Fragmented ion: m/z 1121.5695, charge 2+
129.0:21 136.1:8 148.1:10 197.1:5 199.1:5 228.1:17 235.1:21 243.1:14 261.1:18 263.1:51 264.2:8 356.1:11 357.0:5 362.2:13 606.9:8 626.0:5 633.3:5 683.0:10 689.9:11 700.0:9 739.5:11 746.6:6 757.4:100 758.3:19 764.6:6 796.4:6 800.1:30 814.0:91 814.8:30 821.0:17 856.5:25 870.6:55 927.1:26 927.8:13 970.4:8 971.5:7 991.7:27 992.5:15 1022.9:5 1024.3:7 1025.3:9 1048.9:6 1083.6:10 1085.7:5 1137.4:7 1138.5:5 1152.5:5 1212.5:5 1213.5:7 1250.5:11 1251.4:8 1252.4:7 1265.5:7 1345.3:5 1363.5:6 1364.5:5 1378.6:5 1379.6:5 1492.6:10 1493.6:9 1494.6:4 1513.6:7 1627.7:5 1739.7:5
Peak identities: 148.1 [y1], 261.1 [y2], 263.1 [b2], 362.2 [b3], 970.4 [b8], 1083.6 [b9], 1212.5 [b10], 606.9 [b10++], 700.0 [b12++], 1513.6 [b13], 757.4 [b13++], 814.0 [b14++], 1739.7 [b15], 870.6 [b15++], 927.1 [b16++], 991.7 [b17++], 243.1 [y2-H2O], 235.1 [a2], 136.1 [immonium Y]
Possible peptides:
  VYVKPDMHLEGEDLLLEIE - 0.99
Modifications: none
Elemental formula: C101H160N22O33S
Calculated monoisotopic mass: 2241.1239 Da
Error: +0.2 ppm
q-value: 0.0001
Source protein: Pyruvate carboxylase (LOC108715122, A0A1L8GCZ4)
Location: 1159-1177
Taxon: Xenopus laevis
Precursor neutral mass: 2241.124 Da

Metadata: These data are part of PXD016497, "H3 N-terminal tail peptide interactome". The analysed material came from Xenopus laevis. Conditions of this sample: material: egg extract; extract: biotinylated H3.3 N-terminal tail peptide pull-down, streptavidin beads. Protein cleavage by trypsin. These are HCD spectra acquired on Orbitrap Fusion. Fragments were measured at unit resolution, so match them within 0.5 m/z.